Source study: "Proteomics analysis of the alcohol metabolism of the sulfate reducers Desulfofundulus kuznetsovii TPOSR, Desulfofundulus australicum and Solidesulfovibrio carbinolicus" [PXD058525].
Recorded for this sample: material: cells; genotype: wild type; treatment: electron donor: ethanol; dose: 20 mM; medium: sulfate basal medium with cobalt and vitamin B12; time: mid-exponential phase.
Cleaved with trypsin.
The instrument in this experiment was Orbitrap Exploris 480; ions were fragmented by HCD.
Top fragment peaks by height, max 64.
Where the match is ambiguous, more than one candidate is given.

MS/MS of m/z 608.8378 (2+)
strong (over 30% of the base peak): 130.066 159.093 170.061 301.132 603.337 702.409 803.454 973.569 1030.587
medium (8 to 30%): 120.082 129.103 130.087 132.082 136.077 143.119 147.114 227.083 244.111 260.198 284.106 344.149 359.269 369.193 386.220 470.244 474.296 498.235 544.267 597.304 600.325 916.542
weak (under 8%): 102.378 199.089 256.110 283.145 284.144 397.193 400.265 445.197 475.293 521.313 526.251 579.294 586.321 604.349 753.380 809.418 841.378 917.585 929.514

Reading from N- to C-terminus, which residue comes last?
Lysine, written K.

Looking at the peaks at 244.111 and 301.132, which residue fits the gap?
Difference 57.021, in line with glycine (G) (residue mass 57.021).

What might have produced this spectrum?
{"WGGITVEDVIK": "99%"}

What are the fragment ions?
y1 +K: 147.114
y2 +I: 260.198
y3 +V: 359.269
y4 +D: 474.296
y5 +E: 603.337
y6 +V: 702.409
y7 +T: 803.454
y8 +I: 916.542
y9 +G: 973.569
y10 +G: 1030.587
b2 +WG: 244.111
b3 +G: 301.132
y1-H2O: 129.103
y1-NH3: 130.087
precursor-NH3++: 600.325
int VED: 344.149
int TVED: 445.197
imm. W: 159.093

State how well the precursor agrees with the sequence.
The deviation from the calculated m/z of 608.8322 is +9.1 ppm.

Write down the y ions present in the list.
y1, y2, y3, y4, y5, y6, y7, y8, y9 and y10.

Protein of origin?
nitrite reductase (cytochrome; ammonia-forming) (C3Y92_17155, A0A4P6HQ15, Solidesulfovibrio carbinolicus), residues 247 to 257.

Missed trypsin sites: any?
Missed sites: 0.